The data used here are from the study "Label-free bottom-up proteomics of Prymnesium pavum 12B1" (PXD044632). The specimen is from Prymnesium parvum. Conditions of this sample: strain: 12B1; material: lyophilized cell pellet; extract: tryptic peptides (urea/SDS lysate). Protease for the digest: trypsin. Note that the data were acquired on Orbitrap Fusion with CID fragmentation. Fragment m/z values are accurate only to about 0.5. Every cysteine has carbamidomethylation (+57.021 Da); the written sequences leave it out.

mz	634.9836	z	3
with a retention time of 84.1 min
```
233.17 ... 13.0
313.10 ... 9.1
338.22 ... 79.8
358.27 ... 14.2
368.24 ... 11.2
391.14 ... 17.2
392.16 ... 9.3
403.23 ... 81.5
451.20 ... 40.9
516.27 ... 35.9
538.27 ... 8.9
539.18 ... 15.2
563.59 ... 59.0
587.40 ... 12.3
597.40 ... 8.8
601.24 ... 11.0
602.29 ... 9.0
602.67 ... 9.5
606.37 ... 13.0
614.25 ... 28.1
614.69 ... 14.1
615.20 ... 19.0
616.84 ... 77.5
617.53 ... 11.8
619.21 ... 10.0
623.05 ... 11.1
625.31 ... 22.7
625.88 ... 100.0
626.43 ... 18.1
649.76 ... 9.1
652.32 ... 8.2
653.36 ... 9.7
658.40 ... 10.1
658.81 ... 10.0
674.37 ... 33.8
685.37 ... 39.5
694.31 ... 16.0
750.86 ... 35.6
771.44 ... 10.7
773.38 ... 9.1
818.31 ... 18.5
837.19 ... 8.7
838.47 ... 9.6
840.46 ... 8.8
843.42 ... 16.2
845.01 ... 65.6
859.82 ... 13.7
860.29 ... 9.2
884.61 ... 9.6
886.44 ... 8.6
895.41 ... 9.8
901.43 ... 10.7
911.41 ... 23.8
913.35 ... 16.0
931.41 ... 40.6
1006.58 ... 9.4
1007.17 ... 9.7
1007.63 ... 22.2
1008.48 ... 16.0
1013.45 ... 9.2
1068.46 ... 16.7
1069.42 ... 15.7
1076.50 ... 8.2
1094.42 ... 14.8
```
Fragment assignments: y3 = 403.23; y4 = 516.27; y5 = 587.40; y6 = 674.37; b7 = 771.44; b8 = 884.61; b9 = 1013.45; b12^2 = 658.81; b13^2 = 694.31; b14^2 = 750.86; b6-NH3 = 625.31; b13-H2O^2 = 685.37
Ranked matches:
  AAELEKEIESESALPMR (90%)
PTMs: none
Theoretical neutral mass: 1901.9404 Da
Precursor error: -6.0 ppm
Matched intensity: 23%
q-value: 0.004
Protein: Methyl-accepting transducer domain-containing protein (AB1Y20_013149, A0AB34IMR1)
Protein positions: 93-109
Taxon: Prymnesium parvum
Residues the ladder does not order: A1-E7, S10-E11, P15-R17